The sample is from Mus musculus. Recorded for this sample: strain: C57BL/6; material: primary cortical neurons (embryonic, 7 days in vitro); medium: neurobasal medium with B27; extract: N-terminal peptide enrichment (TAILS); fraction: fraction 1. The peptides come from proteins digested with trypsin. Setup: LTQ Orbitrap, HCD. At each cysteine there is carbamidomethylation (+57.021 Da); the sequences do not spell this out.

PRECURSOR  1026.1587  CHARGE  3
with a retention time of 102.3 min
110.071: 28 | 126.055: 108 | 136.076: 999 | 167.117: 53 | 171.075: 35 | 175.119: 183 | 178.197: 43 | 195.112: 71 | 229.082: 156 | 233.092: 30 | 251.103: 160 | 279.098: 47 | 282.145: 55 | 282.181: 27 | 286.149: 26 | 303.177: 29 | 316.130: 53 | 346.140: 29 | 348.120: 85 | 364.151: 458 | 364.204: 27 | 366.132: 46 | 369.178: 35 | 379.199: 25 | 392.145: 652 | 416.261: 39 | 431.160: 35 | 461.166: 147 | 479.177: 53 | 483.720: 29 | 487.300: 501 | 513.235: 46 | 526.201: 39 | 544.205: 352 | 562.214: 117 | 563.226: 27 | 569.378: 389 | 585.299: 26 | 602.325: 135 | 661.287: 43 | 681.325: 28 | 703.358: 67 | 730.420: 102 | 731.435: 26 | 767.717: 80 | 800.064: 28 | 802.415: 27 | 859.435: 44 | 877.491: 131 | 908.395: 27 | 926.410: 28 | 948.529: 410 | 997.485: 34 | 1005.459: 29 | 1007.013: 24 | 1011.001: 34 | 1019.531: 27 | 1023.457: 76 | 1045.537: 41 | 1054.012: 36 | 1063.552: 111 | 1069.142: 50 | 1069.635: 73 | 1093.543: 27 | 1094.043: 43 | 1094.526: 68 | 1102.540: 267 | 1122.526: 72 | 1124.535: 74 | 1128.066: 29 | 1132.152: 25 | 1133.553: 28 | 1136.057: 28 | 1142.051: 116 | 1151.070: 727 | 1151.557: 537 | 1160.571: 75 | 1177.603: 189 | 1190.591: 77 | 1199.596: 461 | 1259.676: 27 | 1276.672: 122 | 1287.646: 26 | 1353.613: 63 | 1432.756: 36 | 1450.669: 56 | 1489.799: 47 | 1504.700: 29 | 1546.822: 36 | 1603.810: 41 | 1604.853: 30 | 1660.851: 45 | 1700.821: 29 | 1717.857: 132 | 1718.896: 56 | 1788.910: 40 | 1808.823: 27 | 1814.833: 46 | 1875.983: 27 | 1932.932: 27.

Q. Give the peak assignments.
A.
* 136.076 = Imm-Y
* 167.117 = PP-28 internal
* 175.119 = y1
* 195.112 = PP internal
* 229.082 = b2
* 233.092 = YS-18 internal
* 251.103 = YS internal
* 279.098 = DY internal
* 282.145 = PPS internal
* 286.149 = y2-17
* 303.177 = y2
* 348.120 = DYS-18 internal
* 364.151 = a3
* 366.132 = DYS internal
* 369.178 = PPSS internal
* 379.199 = PPPS internal
* 392.145 = b3
* 416.261 = y3
* 461.166 = b4-18
* 479.177 = b4
* 487.300 = y4
* 562.214 = b5-18
* 585.299 = y5-17
* 602.325 = y5
* 661.287 = b6-18
* 730.420 = y6
* 802.415 = y16^2
* 859.435 = y18^2
* 877.491 = y7
* 948.529 = y8
* 1045.537 = y9-18
* 1054.012 = y23^2
* 1063.552 = y9
* 1093.543 = y24-18^2
* 1094.043 = y24-18^2 iso1
* 1102.540 = y24^2
* 1142.051 = y25-18^2
* 1151.070 = y25^2
* 1160.571 = y10-17
* 1177.603 = y10
* 1190.591 = y26-18^2
* 1199.596 = y26^2
* 1276.672 = y11
* 1432.756 = y13
* 1489.799 = y14
* 1546.822 = y15
* 1603.810 = y16
* 1660.851 = y17
* 1700.821 = y18-17
* 1717.857 = y18
* 1788.910 = y19
* 1932.932 = y21

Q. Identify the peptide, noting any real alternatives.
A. {"(+42.01)-ADYSTVPPPSSGSAGGGGGGVVNDAFKDALQR": "secure"}